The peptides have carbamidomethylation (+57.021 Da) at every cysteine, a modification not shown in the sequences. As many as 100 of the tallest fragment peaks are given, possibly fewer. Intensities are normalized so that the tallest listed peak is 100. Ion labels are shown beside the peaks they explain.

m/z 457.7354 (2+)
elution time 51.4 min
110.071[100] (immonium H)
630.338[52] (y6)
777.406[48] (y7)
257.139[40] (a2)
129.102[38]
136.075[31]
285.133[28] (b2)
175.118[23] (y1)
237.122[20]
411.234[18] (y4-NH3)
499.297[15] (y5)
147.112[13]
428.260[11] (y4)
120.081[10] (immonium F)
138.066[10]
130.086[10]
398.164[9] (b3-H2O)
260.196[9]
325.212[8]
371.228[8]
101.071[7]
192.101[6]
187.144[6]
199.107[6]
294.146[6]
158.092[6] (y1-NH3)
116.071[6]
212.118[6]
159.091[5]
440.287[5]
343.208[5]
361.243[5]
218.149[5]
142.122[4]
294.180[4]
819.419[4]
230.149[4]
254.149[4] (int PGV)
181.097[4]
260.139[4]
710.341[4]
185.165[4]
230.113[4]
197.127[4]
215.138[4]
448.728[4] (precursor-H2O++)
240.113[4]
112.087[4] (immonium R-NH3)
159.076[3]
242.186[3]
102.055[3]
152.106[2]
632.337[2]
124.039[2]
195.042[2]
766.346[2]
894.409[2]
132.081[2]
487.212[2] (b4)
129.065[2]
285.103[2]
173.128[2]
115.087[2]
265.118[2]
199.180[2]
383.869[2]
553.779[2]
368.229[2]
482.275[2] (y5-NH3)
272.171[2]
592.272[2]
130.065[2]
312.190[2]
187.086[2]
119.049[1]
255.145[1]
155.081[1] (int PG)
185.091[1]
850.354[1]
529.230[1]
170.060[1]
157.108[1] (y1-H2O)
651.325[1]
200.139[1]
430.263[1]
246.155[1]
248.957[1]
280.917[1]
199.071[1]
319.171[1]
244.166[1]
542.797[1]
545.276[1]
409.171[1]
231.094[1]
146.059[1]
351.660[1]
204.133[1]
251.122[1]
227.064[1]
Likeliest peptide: HFMAPGVR
Posterior probability: 0.99
Other candidates: none
PTMs: none | Elemental formula: C41H63N13O9S | Error: -3.3 ppm | Cleavages seen: 5 of 7 | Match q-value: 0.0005

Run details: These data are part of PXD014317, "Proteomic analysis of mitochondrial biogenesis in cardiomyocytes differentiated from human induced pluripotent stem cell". Organisms in this study: Homo sapiens and Mus musculus. Conditions of this sample: material: heart; time: neonatal (postnatal day 1); extract: mitochondria-enriched protein extract. Proteins were digested with trypsin. Measurements were performed with Q Exactive as the instrument.